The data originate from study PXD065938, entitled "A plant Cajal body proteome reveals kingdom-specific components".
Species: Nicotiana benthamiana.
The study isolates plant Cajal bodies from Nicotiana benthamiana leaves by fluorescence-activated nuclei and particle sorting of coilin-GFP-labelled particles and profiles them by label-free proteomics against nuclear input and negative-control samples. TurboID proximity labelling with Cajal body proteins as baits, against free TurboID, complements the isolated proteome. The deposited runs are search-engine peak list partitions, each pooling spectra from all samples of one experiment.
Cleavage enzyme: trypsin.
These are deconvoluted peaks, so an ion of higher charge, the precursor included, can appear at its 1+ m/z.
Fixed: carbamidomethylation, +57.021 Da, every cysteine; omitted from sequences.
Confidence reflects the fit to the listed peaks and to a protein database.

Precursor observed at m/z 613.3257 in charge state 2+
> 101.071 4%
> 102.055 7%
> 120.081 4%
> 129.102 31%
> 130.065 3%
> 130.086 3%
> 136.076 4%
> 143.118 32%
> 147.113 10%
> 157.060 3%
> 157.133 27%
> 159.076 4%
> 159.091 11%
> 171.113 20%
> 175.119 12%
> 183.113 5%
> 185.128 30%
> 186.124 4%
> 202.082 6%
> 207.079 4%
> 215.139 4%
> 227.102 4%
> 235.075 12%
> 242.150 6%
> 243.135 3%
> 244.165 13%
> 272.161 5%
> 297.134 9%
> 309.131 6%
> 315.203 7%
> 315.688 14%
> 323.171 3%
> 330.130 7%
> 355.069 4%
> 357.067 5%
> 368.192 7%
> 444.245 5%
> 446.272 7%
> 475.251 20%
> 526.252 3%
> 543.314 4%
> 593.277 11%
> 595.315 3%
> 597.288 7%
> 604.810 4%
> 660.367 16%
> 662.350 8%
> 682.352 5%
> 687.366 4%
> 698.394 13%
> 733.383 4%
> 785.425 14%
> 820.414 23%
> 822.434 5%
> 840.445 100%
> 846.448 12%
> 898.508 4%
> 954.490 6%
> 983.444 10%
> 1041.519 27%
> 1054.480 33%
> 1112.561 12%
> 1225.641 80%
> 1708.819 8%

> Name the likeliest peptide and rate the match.
IASNPEAVEAPK
Match confidence: 99%
Alternatives: none close

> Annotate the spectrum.
mz,ion
147.11,y1
244.17,y2
315.20,y3
444.25,y4
543.31,y5
840.45,y8
954.49,y9
1041.52,y10
1112.56,y11
185.13,b2
272.16,b3
129.10,y1-H2O
130.09,y1-NH3
822.43,y8-H2O
368.19,b4-H2O
157.13,a2
604.81,precursor-NH3²⁺
1225.64,precursor
526.25,int PEAVE
597.29,int PEAVEA
102.06,imm E

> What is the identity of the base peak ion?
The ion y8 gives the peak at m/z 840.445; it corresponds to the last 8 residues (PEAVEAPK), charge 1+.

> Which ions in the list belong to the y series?
y1, y2, y3, y4, y5, y8, y9, y10 and y11.

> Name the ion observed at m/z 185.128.
That's b2 at m/z 185.128, in other words the first 2 residues (IA), charge 1+.

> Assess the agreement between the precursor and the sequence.
The calculated value is m/z 613.3248, and the resulting error is +1.5 ppm.